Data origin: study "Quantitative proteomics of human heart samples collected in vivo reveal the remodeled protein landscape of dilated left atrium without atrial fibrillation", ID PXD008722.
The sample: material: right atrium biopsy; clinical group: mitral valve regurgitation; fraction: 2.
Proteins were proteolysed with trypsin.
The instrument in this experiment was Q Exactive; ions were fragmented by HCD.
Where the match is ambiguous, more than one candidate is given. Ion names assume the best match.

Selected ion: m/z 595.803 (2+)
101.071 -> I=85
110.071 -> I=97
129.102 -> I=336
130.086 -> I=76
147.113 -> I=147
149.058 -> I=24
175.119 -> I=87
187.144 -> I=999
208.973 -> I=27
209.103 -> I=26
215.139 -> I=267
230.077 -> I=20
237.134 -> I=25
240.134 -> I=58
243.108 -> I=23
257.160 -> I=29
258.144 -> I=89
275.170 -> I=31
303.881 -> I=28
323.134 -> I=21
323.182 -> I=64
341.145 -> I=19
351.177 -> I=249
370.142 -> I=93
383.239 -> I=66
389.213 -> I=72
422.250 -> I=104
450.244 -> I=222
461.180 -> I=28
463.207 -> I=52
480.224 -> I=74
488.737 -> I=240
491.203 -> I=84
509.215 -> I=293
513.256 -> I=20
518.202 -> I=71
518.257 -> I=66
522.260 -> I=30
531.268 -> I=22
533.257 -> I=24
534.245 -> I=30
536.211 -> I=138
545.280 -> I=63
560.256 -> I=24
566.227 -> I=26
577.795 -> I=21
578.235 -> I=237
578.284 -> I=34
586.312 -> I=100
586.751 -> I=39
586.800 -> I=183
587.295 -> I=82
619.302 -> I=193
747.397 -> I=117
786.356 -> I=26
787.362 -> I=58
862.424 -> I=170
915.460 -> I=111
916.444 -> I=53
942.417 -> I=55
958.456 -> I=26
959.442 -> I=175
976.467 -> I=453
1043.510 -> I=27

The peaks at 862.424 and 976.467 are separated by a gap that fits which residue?
Taking the difference yields 114.043, in agreement with asparagine (N), residue mass 114.043.

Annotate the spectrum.
101.07 is imm Q | 129.10 is y1-18 | 130.09 is y1-17 | 147.11 is y1 | 187.14 is a2 | 215.14 is b2 | 230.08 is int(ND) | 243.11 is int(NQ) | 257.16 is y2-18 | 258.14 is y2-17 | 275.17 is y2 | 389.21 is y3 | 480.22 is y8-17^2 | 488.74 is y8^2 | 518.26 is y4 | 545.28 is y9^2 | 586.80 is parent-18^2 | 587.30 is parent-17^2 | 619.30 is y5 | 747.40 is y6 | 862.42 is y7 | 958.46 is y8-18 | 959.44 is y8-17 | 976.47 is y8

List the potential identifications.
1. TLNDKTENQK (99%)